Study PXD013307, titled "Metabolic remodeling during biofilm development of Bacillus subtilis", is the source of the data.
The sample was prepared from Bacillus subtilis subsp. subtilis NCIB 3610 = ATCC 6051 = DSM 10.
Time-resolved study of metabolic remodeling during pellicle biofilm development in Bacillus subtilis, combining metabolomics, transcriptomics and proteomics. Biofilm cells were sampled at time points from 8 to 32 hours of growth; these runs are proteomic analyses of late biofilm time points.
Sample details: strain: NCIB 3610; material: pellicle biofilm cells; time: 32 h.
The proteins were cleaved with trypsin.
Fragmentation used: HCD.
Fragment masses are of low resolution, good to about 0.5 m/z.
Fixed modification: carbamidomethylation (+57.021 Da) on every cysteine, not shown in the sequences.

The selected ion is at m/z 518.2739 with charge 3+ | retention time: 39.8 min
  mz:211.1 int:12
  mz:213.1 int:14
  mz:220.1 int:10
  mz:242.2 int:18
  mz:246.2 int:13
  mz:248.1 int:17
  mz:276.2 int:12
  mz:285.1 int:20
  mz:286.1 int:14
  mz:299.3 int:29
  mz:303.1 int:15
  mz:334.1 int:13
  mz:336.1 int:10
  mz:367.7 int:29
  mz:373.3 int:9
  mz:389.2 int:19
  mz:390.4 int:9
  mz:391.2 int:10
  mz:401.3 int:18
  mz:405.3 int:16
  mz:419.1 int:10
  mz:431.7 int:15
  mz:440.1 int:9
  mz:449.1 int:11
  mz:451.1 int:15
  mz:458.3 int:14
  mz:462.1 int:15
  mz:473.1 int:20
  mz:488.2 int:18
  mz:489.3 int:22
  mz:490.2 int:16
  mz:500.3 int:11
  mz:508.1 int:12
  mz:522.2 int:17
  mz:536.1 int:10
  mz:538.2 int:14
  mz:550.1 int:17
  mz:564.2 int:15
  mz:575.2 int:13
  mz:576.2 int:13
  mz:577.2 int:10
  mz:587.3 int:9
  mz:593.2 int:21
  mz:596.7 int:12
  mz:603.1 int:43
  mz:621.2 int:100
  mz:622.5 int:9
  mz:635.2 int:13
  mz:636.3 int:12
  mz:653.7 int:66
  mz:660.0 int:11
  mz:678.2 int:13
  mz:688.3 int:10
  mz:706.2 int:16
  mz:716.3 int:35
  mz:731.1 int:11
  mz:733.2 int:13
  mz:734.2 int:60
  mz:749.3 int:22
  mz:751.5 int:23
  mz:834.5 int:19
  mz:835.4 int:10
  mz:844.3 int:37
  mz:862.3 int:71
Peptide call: SCDDIQTFKLVVK (moderate, 65%)
Peak identities:
220.1,a2
246.2,y2
248.1,b2
458.3,y4
653.7,y11^2
834.5,y7
835.4,y7 M+1